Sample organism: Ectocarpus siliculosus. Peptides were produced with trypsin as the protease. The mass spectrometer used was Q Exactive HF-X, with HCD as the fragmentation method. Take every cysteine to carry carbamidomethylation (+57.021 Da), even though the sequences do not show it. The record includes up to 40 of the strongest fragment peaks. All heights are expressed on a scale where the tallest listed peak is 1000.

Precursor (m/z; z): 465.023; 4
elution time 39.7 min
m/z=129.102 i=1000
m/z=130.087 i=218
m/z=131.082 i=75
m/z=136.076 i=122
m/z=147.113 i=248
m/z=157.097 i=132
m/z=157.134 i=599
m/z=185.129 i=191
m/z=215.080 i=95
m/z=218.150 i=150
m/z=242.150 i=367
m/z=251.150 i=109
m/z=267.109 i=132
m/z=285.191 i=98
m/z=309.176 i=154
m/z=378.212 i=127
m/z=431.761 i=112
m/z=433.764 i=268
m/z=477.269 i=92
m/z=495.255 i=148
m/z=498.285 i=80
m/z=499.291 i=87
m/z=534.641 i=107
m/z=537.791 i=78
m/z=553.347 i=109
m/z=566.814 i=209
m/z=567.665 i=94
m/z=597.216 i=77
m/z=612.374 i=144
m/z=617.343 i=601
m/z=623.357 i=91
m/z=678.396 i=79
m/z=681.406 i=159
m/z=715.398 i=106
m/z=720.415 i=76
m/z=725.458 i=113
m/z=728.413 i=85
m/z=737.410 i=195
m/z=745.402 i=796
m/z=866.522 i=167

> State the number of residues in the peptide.
The peptide is 18 residues long.

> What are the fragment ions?
129.10 = a2, 130.09 = y1-NH3, 147.11 = y1, 157.10 = b2, 157.13 = int LA-CO, 185.13 = int LA, 218.15 = y2, 251.15 = int IH, 267.11 = int HE, 378.21 = y11(3+), 431.76 = b8(2+), 433.76 = y9(2+), 477.27 = b14(3+), 498.29 = y10(2+), 499.29 = b5, 534.64 = y15(3+), 566.81 = y11(2+), 567.67 = y16(3+), 612.37 = b6, 623.36 = y12(2+), 715.40 = b14(2+), 725.46 = b7, 728.41 = y14-H2O(2+), 737.41 = y14(2+), 866.52 = y9

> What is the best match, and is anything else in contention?
GVVKDLIHEPGRGAPLAK
Assignment confidence: high, 99%

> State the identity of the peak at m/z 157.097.
m/z 157.097 is b2: the first 2 residues (GV), charge 1+.